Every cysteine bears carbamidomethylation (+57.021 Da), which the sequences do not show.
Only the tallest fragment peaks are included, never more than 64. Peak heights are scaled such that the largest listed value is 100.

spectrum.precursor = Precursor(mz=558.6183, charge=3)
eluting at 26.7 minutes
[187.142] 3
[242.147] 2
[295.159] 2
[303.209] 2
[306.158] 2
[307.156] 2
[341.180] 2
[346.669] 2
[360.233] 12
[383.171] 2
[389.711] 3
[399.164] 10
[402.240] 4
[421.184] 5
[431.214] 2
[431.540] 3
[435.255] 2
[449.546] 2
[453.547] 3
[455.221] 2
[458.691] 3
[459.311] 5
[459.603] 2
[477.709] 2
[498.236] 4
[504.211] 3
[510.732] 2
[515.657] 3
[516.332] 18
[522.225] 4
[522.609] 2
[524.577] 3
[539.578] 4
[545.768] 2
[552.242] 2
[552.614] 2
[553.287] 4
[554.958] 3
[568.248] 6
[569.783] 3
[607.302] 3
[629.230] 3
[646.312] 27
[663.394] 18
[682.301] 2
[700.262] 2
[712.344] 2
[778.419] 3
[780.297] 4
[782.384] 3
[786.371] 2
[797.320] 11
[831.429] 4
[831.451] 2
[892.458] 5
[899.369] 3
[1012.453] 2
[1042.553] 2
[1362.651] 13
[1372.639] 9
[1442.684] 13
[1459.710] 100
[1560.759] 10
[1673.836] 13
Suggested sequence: ITPAHDFNDFGVGKR
Probability: 99%
Could also be: nothing close
Mods: none
Chemical formula: C75H112N22O22
Calculated monoisotopic mass: 1672.8322 Da
Mass error: +0.5 ppm
Bond coverage: 11 of 14
Protein: Valine--tRNA ligase (valS, Q9A8N3)
Protein positions: 293-307
Species: Caulobacter vibrioides
Measured neutral mass: 1672.833 Da
Order taken from the database: H5-F7, K14-R15
Identified fragments: 187.142 is a2 | 303.209 is y2 | 306.158 is int. PAH | 360.233 is y3 | 389.711 is y7++ | 421.184 is int. PAHD | 459.311 is y4 | 516.332 is y5 | 552.614 is prec-H2O+++ | 568.248 is int. PAHDF | 646.312 is y11++ | 663.394 is y6 | 778.419 is y7 | 782.384 is b7 | 892.458 is y8 | 1362.651 is y12 | 1442.684 is y13-NH3 | 1459.710 is y13 | 1560.759 is y14 | 1673.836 is prec

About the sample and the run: The biological source of the sample is Caulobacter vibrioides NA1000. Sample details: strain: NA1000; medium: PYE. Cleaved with trypsin. Tandem mass spectra were obtained on timsTOF Pro.